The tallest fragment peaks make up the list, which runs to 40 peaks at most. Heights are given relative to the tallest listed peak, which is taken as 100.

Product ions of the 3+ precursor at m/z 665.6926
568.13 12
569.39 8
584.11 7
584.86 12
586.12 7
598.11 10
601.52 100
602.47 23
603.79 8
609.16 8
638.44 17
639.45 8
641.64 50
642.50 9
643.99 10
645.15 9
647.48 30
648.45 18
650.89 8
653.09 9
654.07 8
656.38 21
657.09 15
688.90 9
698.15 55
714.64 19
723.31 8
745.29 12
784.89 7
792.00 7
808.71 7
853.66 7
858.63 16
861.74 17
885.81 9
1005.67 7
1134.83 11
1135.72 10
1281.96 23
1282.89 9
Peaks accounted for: none made
Assignment: no reliable match
Measured neutral mass: 1994.056 Da

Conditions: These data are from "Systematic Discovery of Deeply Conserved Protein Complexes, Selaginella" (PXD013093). The sample was prepared from Selaginella moellendorffii. Conditions of this sample: run type: fraction series; material: green tissue; extract: native protein extract, size exclusion chromatography; fraction: SEC fraction 20. Protease used: trypsin. For these measurements the instrument was Orbitrap Fusion Lumos. Fragment m/z values are accurate only to about 0.5.